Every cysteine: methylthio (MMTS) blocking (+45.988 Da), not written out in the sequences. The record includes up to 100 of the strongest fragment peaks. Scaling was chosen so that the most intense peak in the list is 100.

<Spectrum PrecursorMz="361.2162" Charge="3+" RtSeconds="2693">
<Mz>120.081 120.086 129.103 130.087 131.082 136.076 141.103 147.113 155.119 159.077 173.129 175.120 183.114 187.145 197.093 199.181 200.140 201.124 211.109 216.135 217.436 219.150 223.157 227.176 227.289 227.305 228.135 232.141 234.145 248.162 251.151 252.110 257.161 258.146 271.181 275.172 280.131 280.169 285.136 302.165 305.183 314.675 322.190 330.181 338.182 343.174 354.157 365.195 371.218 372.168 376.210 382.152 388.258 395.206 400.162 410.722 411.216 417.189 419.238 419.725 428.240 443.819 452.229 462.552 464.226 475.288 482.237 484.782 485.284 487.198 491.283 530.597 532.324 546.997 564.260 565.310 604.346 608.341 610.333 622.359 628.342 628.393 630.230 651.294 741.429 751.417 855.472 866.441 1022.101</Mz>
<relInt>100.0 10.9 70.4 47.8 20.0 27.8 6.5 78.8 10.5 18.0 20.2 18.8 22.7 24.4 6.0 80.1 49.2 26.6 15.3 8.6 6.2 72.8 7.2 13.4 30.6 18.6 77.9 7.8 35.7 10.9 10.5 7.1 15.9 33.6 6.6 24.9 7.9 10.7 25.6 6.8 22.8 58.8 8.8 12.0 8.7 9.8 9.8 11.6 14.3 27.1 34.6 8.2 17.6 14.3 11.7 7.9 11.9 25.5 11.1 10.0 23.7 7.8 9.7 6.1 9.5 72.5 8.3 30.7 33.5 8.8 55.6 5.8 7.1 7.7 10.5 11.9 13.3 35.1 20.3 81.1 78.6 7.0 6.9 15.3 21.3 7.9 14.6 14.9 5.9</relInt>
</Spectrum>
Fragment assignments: y1 = 147.113 | y2 = 234.145 | y3 = 305.183 | y5 = 491.283 | y6 = 628.342 | y6++ = 314.675 | y7 = 741.429 | y7++ = 371.218 | y8 = 855.472 | y8++ = 428.240 | y9++ = 484.782 | b2 = 227.176 | y1-H2O = 129.103 | y1-NH3 = 130.087 | y2-H2O = 216.135 | y6-H2O = 610.333 | y8-H2O++ = 419.238 | y8-NH3++ = 419.725 | a2 = 199.181 | internal SVA = 258.146 | internal LHS = 338.182 | internal NLH = 365.195 | internal HSVA = 395.206 | internal NLHS = 452.229 | y9++ iso1 = 485.284
Best match: LLNLHSVASK 99%
Mods: none
Chemical formula: C48H84N14O14
Monoisotopic mass: 1080.6291 Da
Error: -2.2 ppm
Cleavages seen: 8 of 9
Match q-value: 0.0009
Measured neutral mass: 1080.627 Da
Order not fixed by the main ion series: S6-V7

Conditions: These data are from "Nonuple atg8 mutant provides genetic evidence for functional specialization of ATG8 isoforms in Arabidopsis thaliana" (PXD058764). Sample species: Arabidopsis thaliana. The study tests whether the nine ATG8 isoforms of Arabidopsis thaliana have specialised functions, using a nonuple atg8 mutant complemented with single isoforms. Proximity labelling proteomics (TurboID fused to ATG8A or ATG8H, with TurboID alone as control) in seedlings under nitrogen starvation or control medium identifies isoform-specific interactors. Sample conditions: strain: Col-0; material: seedlings, 7-day-old; extract: streptavidin pull-down of biotinylated proteins, on-bead trypsin digest. Proteins were subjected to digestion with trypsin. MS instrument: Orbitrap Exploris 480 | fragmentation: HCD.